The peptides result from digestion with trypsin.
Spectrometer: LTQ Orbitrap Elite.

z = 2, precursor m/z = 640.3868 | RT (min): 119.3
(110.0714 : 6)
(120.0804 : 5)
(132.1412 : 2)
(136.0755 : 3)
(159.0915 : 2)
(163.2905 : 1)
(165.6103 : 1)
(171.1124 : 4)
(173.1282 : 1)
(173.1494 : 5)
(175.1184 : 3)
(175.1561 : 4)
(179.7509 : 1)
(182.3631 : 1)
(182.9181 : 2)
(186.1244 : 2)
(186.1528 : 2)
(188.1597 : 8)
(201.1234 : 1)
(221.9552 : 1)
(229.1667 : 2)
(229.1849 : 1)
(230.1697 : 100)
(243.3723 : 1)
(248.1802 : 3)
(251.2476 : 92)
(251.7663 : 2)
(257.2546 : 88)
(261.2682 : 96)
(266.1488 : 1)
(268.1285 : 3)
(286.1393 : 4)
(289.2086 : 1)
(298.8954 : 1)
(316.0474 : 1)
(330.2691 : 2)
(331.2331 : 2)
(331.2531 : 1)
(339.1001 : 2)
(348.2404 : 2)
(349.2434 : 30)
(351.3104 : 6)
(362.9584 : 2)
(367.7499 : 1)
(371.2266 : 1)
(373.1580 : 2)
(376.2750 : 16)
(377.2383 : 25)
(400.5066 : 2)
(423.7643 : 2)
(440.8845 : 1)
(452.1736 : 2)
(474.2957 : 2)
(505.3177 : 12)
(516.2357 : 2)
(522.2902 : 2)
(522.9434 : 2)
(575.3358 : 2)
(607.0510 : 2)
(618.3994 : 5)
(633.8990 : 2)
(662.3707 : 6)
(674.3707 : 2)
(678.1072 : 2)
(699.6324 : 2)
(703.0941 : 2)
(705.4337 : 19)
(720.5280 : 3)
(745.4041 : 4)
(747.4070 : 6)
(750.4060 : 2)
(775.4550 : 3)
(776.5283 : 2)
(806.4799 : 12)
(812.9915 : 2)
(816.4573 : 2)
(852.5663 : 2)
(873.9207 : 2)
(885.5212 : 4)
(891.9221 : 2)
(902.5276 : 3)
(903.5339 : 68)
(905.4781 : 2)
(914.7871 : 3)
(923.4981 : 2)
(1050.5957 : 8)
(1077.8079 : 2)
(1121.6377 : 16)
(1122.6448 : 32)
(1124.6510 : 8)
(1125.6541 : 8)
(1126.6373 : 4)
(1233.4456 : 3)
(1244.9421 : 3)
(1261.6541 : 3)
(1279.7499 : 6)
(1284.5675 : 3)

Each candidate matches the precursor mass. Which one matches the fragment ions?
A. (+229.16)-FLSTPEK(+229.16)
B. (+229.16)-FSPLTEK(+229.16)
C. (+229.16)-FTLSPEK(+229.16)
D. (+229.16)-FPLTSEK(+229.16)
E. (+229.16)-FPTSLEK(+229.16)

Selected: E, (+229.16)-FPTSLEK(+229.16). The matched b and y ions number 5 for A, 5 for B, 5 for C, 7 for D and 11 for E.

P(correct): 99%
Matched peaks: tag ion at 230.1697; y6 at 903.5339; a1 at 349.2434; b1 at 377.2383; y4 at 705.4337; y1 at 376.2750; y2 at 505.3177; y5 at 806.4799; b4 at 662.3707; y3 at 618.3994; immonium F at 120.0804; y6-H2O at 885.5212; internal PTS at 286.1393; b5 at 775.4550; internal PTS-H2O at 268.1285; b2 at 474.2957; b3 at 575.3358